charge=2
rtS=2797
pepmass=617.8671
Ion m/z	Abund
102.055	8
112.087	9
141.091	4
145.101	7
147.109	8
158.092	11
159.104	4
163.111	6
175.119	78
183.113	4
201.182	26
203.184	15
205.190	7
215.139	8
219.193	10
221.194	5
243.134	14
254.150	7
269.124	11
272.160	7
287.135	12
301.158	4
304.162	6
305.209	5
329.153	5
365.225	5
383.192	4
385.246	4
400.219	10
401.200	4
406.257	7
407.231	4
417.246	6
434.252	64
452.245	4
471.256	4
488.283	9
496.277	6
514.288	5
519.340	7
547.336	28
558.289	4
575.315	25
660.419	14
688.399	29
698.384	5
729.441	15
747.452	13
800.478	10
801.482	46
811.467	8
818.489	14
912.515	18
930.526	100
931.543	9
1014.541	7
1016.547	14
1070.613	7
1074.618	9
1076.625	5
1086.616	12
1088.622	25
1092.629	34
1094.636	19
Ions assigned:
175.119  y1+
304.162  y2+
417.246  y3+
488.283  y4+
575.315  y5+
688.399  y6+
801.482  y7+
434.252  b1+
547.336  b2+
660.419  b3+
747.452  b4+
818.489  b5+
158.092  y1-NH3+
287.135  y2-NH3+
400.219  y3-NH3+
471.256  y4-NH3+
558.289  y5-NH3+
729.441  b4-H2O+
800.478  b5-H2O+
406.257  a1+
519.340  a2+
215.139  int(LE-CO)
243.134  int(LE)
254.150  int(LSA-H2O)
272.160  int(LSA)
385.246  int(ILSA)
401.200  int(SALE)
102.055  imm(E)
112.087  imm(R-NH3)
Possible peptides:
- [+304.2054]-EILSALER (very high)
Chemical formula: C47[13C]7H95N14[15N]O17 | Precursor error: -3.2 ppm | Share of listed intensity explained: 53% | Order taken from the database: none

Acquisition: In terms of species, the sample is from Capra hircus. Sample details: strain: Anhui white goat; material: ovary; itraq mix: prepubertal and pubertal ovaries. Enzymatic digestion was performed using trypsin. Acquisition was done on Q Exactive HF.